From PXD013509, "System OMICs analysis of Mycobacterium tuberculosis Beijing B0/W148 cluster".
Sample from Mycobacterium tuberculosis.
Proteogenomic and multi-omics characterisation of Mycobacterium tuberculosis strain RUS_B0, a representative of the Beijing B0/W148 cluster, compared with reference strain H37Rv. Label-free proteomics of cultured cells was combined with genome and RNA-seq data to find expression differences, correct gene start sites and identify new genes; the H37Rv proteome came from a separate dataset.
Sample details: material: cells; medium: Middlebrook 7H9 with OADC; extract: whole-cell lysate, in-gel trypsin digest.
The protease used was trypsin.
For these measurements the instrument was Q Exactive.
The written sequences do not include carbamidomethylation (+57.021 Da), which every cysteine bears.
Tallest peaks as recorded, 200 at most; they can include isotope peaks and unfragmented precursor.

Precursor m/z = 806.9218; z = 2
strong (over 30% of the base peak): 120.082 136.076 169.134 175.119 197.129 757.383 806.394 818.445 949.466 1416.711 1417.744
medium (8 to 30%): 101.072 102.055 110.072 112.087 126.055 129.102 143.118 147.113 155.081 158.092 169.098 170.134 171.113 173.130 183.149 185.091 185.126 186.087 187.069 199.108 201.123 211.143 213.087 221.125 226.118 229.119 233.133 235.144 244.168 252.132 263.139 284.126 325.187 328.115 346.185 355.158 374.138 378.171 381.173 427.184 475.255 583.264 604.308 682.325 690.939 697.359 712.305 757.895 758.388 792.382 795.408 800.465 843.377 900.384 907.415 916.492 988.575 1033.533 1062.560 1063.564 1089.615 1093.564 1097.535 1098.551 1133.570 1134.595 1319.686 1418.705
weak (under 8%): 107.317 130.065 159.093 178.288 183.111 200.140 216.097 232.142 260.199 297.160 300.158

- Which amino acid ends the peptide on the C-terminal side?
  Arginine, i.e. R.

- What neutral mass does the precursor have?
  1611.829 Da, calculated as (m/z − 1.00728) × 2.

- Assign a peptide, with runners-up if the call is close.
  1) VPPGEALMTLEAQTR [secure]

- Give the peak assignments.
  - y(1), 175.119
- y(4), 475.255
- y(5), 604.308
- y(7), 818.445
- y(8), 949.466
- y(9), 1062.560
- y(12), 1319.686
- y(13), 1416.711
- y(14)(2+), 757.383
- b(2), 197.129
- b(8), 795.408
- y(1)-17, 158.092
- a(2), 169.134
- internal-PPG, 252.132
- internal-PGE, 284.126
- internal-PGEA, 355.158
- internal-PPGE, 381.173
- Q immonium, 101.072
- E immonium, 102.055
- R-17 immonium, 112.087
- y(9) M+1, 1063.564

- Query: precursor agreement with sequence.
  We calculate m/z 806.9218, so the error is 0.0 ppm.

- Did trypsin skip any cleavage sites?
  The peptide contains none.